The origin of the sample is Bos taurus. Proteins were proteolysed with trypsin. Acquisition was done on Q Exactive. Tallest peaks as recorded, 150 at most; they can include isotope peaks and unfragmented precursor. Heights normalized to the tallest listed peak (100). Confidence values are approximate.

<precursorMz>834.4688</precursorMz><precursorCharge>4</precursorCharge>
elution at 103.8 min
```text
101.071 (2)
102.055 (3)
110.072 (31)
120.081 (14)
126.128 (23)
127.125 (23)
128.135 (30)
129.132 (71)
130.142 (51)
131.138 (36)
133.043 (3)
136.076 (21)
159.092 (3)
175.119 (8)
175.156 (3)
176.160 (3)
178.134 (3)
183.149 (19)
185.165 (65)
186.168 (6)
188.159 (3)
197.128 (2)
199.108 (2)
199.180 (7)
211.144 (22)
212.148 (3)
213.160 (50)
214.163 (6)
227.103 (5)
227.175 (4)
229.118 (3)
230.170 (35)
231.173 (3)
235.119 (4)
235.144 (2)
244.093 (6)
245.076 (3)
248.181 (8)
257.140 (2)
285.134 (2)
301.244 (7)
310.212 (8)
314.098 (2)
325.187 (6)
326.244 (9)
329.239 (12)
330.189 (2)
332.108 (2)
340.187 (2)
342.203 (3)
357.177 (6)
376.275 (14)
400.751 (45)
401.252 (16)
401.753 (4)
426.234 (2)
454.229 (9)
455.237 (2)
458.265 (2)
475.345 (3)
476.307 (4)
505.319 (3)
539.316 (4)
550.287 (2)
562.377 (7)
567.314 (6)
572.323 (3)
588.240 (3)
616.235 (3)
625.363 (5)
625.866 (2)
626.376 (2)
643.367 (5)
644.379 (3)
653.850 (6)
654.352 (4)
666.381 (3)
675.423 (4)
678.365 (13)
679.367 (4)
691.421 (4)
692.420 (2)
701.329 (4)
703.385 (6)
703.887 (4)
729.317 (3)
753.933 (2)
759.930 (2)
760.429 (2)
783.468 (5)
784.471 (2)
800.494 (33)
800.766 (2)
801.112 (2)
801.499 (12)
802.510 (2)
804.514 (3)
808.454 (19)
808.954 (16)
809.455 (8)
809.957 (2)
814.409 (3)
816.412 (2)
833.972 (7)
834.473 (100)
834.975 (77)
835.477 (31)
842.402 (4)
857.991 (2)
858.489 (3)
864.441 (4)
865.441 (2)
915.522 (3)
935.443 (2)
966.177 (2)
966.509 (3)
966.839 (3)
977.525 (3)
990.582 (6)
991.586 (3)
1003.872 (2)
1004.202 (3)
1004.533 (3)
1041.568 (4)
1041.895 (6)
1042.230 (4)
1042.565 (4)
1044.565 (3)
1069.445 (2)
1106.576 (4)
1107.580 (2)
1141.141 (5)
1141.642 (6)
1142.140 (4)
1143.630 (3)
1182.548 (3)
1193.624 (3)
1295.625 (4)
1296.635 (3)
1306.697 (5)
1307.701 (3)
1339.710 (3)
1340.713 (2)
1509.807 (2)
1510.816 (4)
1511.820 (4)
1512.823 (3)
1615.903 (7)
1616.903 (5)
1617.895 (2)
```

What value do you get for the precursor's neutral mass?
3333.846 Da, from (m/z − 1.00728) × 4.

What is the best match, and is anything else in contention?
IVLLDESFHPLNELVPLVYVEDPK[TMT6plex]GNR (confidence 0.90)

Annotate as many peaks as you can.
{"102.055": "E immonium", "110.072": "H immonium", "120.081": "F immonium", "126.128": "reporter ion", "127.125": "reporter ion", "128.135": "reporter ion", "129.132": "reporter ion", "130.142": "reporter ion", "131.138": "reporter ion", "136.076": "Y immonium", "175.119": "y1", "183.149": "int. PL-CO", "185.165": "a2", "186.168": "a2 13C", "197.128": "int. VP", "199.180": "int. LL-CO", "211.144": "int. PL", "212.148": "int. PL 13C", "213.160": "b2", "214.163": "b2 13C", "227.175": "int. LL", "229.118": "int. LD", "230.170": "whole tag", "231.173": "whole tag 13C", "235.119": "int. HP", "244.093": "int. NE", "245.076": "int. DE", "257.140": "int. FH-CO", "285.134": "int. FH", "310.212": "int. LVP", "314.098": "int. DES-H2O", "325.187": "int. PLN", "326.244": "b3", "332.108": "int. DES", "342.203": "int. LLD", "357.177": "int. LNE", "400.751": "y5++", "401.252": "y5++ 13C", "401.753": "y5++ 13C2", "454.229": "int. PLNE", "455.237": "int. PLNE 13C", "458.265": "y6++", "567.314": "int. PLNEL", "572.323": "y8++", "653.850": "y9++", "654.352": "y9++ 13C", "666.381": "int. PLNELV", "703.385": "y10++", "703.887": "y10++ 13C", "759.930": "y11++", "760.429": "y11++ 13C", "783.468": "y5-NH3", "784.471": "y5-NH3 13C", "800.494": "y5", "801.499": "y5 13C", "802.510": "y5 13C2", "808.454": "y12++", "808.954": "y12++ 13C", "809.455": "y12++ 13C2", "809.957": "y12++ 13C3", "857.991": "y13++", "858.489": "y13++ 13C", "915.522": "y6", "966.177": "y23+++", "966.509": "y23+++ 13C", "966.839": "y23+++ 13C2", "1003.872": "y24+++", "1004.202": "y24+++ 13C", "1004.533": "y24+++ 13C2", "1041.568": "y25+++", "1041.895": "y25+++ 13C", "1042.230": "y25+++ 13C2", "1042.565": "y25+++ 13C3", "1044.565": "y7", "1141.141": "y18++", "1141.642": "y18++ 13C", "1142.140": "y18++ 13C2", "1143.630": "y8", "1306.697": "y9", "1307.701": "y9 13C", "1615.903": "y12", "1616.903": "y12 13C", "1617.895": "y12 13C2"}